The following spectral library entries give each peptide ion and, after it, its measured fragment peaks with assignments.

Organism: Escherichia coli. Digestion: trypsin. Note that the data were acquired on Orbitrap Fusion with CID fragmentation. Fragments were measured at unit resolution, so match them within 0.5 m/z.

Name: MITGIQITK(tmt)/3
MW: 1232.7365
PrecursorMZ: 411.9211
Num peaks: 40
217.0 158 a2
239.2 337 y2++
245.0 185 b2
262.2 67
278.2 98
290.7 76
295.7 336 y3++
321.6 80
322.7 430 b6++
327.6 70
359.6 112 y4++
362.7 104
365.3 91
367.3 67
374.2 328
375.1 76
376.2 999 y1
377.2 131 y1 isotope
379.4 746 b7++
384.1 106
390.4 69
397.4 98
400.1 488
402.9 685
405.8 86
429.8 860 b8++
430.8 79
477.3 786 y2
478.4 143 y2 isotope
486.4 466
495.4 245 y7++
516.2 158 b5
542.9 67 y8-H2O++
590.4 345 y3
614.3 77
644.3 520 b6
645.3 164 b6 isotope
646.3 87
757.4 222 b7
758.5 101 b7 isotope
Confidence: 0.99

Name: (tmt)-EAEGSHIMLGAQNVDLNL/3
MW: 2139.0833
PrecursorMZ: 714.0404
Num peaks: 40
358.2 81
474.1 108 y4
543.4 95
556.5 171
594.9 177
599.2 83 b9++
599.8 121
627.1 83
632.5 441
663.3 116 b11++
664.0 87
664.9 218
670.7 376
681.2 83
688.2 267
691.2 101
693.1 83
696.5 87
698.5 165
699.3 98
702.9 319
705.3 89
727.3 82 b12++
728.1 222
784.3 108 b13++
785.0 122
834.1 843 b14++
835.0 175
858.4 154
883.5 81
891.9 634 y17++ or b15++
899.1 81
948.3 999 b16++
949.0 111
956.5 118
1005.3 197 b17++
1006.0 315
1006.5 121
1070.6 108
1269.6 317
Confidence: 0.99